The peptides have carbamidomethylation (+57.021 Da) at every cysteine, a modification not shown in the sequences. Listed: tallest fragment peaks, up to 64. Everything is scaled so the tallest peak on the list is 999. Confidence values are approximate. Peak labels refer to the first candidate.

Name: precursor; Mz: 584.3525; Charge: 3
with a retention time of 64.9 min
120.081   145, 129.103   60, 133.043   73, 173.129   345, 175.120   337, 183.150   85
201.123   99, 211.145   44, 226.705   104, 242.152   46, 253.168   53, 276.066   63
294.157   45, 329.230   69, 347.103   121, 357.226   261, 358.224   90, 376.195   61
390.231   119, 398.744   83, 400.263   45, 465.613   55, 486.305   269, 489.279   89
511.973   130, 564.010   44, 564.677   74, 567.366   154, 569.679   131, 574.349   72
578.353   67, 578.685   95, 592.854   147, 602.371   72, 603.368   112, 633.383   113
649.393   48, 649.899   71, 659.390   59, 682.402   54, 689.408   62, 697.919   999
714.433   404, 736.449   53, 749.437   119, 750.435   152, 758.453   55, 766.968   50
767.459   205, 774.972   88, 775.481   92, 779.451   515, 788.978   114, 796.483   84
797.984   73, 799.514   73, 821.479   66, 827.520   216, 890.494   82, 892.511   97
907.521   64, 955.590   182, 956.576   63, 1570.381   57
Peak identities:
120.08 F immonium
173.13 a2
175.12 y1
183.15 int. PI-CO
201.12 b2
211.15 int. PI
242.15 int. LQ
329.23 a3
357.23 b3
390.23 y7-NH3²⁺
398.74 y7²⁺
465.61 y12³⁺
486.31 y4
567.37 b5
578.35 precursor-H2O³⁺
578.69 precursor-NH3³⁺
592.85 y10²⁺
633.38 b11²⁺
649.39 y11²⁺
649.90 y11²⁺ M+1
682.40 y6-NH3
689.41 y12-NH3²⁺
697.92 y12²⁺
714.43 b6
766.97 y13-H2O²⁺
767.46 y13-NH3²⁺
779.45 y7-NH3
788.98 b14²⁺
796.48 y7
827.52 b7
907.52 y8-NH3
955.59 b8
Likeliest peptide: SLRPIFLQPGRPLTR - 0.99
Modified residues: none; Elemental formula: C80H135N25O19; Calculated mass: 1750.0366 Da; Error: -0.5 ppm; Cleavages seen: 9 of 14; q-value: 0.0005; Source protein: Protein RRP5 homolog (PDCD11, Q14690); Position in protein: 344-358; Specificity: one end was not made by the enzyme; Order taken from the database: S1-L2, P9-R11, P12-T14

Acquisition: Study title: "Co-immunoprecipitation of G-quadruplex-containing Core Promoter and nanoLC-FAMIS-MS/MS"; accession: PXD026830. Species sampled: Homo sapiens. The study asks how G-quadruplex structures in core promoter DNA influence transcription by identifying nuclear proteins that bind a biotin-labeled G4-forming core promoter DNA. Pull-downs with HEK293T nuclear extract were done with or without the G4-stabilizing ligand TMPyP4 (20 µM). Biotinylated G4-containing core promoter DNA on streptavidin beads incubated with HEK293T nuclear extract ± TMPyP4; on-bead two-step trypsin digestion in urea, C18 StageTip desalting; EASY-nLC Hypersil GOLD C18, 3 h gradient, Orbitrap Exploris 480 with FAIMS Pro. Recorded for this sample: strain: HEK293T; material: nuclear extract; extract: pull-down with biotinylated G4-containing core promoter DNA; treatment: vehicle (DMSO). Digestion protease: trypsin. Spectra were acquired by HCD fragmentation; the instrument was Orbitrap Exploris 480.